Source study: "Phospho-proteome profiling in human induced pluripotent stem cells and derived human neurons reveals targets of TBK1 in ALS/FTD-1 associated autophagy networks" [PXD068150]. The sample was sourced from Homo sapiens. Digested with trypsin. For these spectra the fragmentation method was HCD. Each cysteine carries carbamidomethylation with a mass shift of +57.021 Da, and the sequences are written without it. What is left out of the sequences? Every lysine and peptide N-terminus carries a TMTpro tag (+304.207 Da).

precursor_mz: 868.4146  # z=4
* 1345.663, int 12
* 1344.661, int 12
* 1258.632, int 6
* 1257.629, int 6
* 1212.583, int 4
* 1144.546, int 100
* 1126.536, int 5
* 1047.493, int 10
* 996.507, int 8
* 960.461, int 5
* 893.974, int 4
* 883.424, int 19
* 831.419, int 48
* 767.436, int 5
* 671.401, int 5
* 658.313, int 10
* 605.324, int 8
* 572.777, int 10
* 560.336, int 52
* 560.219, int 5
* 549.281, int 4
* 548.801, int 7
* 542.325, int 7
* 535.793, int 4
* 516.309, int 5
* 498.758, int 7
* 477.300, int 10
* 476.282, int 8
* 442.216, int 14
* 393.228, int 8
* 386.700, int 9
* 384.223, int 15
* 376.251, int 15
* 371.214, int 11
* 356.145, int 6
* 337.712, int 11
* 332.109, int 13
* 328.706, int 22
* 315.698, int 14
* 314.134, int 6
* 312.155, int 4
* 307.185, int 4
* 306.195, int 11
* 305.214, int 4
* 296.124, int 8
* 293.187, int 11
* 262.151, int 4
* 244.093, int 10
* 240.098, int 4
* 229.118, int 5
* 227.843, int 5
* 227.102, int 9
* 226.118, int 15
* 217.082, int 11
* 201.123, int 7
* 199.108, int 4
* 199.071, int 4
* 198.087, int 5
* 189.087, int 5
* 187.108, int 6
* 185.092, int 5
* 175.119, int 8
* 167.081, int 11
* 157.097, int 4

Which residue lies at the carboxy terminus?
Arginine, i.e. R.

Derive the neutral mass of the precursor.
M = (m/z − 1.00728) × 4 = 3469.629 Da.

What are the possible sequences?
1) ATT[Phospho]PQLTDVSEDLDQQSLPSEPEETLSR (confidence 0.98)

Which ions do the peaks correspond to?
1144.546 -> y(10), 560.336 -> b(3)-H3PO4, 831.419 -> y(7), 883.424 -> b(5), 226.118 -> internal-PQ, 376.251 -> b(1), 332.109 -> internal-SED, 1345.663 -> y(12) isotope, 1344.661 -> y(12), 217.082 -> internal-TD, 167.081 -> internal-PS-H2O, 1047.493 -> y(9), 658.313 -> b(3), 572.777 -> y(10)++, 477.300 -> b(2), 244.093 -> internal-DQ, 227.102 -> internal-EP, 476.282 -> y(4), 296.124 -> internal-PSE-H2O, 605.324 -> y(5), 996.507 -> b(6), 175.119 -> y(1), 201.123 -> internal-SL, 356.145 -> internal-EPE, 314.134 -> internal-PSE, 1258.632 -> y(11) isotope, 1257.629 -> y(11), 187.108 -> internal-VS, 185.092 -> internal-PS, 1126.536 -> y(10)-H2O, 229.118 -> internal-DL, 960.461 -> y(8), 189.087 -> internal-TD-CO, 199.071 -> internal-TD-H2O, 157.097 -> internal-PS-CO, 1212.583 -> b(8), 199.108 -> internal-EP-CO, 262.151 -> y(2), 305.214 -> intact tag